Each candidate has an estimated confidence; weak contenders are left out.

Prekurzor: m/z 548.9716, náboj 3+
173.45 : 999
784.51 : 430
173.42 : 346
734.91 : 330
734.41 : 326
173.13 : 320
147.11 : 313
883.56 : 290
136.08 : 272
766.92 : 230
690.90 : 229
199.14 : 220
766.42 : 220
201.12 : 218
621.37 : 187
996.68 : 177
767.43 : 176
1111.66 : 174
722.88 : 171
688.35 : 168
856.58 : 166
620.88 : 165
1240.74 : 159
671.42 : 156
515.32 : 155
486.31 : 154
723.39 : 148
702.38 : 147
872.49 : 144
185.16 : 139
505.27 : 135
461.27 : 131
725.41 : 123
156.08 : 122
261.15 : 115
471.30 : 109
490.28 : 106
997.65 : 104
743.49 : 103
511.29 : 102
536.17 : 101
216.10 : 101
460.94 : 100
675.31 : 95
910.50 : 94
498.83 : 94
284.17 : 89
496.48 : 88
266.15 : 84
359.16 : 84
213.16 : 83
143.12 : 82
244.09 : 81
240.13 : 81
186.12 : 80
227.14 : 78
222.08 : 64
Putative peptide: LSGM(ox)EDLVLRPLSAK [99%]
Modified residues: oxidation on M4
Formula: C71H125N19O23S
Precursor error: +0.8 ppm
Matched intensity: 37%
Species: Fusobacterium nucleatum
Precursor neutral mass: 1643.893 Da
Assignments: 147.11 y1, 173.13 a2, 201.12 b2, 240.13 b3-H2O, 498.83 y9++, 515.32 y5, 620.88 y11++, 671.42 y6, 734.41 y14-CH4SO++, 734.91 y14-CH4SO++ iso1, 766.42 y14++, 766.92 y14++ iso1, 784.51 y7, 883.56 y8, 996.68 y9, 1240.74 y11

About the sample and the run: The sample originates from Fusobacterium nucleatum subsp. nucleatum ATCC 23726. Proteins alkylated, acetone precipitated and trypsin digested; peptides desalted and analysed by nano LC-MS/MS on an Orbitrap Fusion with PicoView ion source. Sample details: strain: ATCC 23726. The peptides result from digestion with trypsin. Recorded with HCD fragmentation (instrument: Orbitrap Fusion).